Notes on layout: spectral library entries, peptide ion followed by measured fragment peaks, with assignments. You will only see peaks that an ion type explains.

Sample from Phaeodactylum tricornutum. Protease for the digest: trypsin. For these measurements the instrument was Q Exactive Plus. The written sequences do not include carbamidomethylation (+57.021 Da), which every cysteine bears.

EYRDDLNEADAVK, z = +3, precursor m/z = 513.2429
129.101   999 [y1-H2O]
130.085   307 [y1-NH3]
136.075   454 [Imm-Y]
147.112   524 [y1]
246.179   153 [y2]
258.108   100 [internal ADA]
317.215   160 [y3]
432.245   193 [y4]
503.279   233 [y5]
546.225   145 [b4-H2O]
632.320   145 [y6]
661.252   804 [b5-H2O]
679.262   380 [b5]
729.337   76 [y7-NH3]
746.369   119 [y7]
774.336   105 [b6-H2O]
792.344   93 [b6]
Estimated confidence: 99%

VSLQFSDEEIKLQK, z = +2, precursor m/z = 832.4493
120.080   253 [Imm-F]
129.102   619 [y1-H2O]
130.086   225 [y1-NH3]
147.112   349 [y1]
159.112   186 [a2]
169.096   126 [b2-H2O]
173.128   324 [internal SL-CO]
187.107   530 [b2]
201.123   311 [internal SL]
242.149   785 [internal LQ]
242.185   119 [internal IK]
248.138   119 [internal QF-CO]
257.160   136 [y2-H2O]
258.144   285 [y2-NH3]
275.170   238 [y2]
276.133   97 [internal QF]
282.180   599 [b3-H2O]
300.191   93 [b3]
329.181   371 [internal SLQ]
370.244   104 [y3-H2O]
374.118   124 [internal DEE]
388.254   434 [y3]
428.249   272 [b4]
461.152   231 [internal SDEE]
476.249   125 [internal SLQF]
516.349   611 [y4]
629.432   301 [y5]
673.849   307 [y11-H2O++]
674.344   471 [y11-NH3++]
758.474   170 [y6]
782.911   101 [y13++]
887.522   261 [y7]
1002.541   267 [y8]
1072.545   96 [y9-NH3]
1089.576   879 [y9]
1218.622   90 [y10-H2O]
1219.618   125 [y10-NH3]
1236.642   999 [y10]
1347.682   228 [y11-NH3]
1364.693   142 [y11]
Estimated confidence: 99%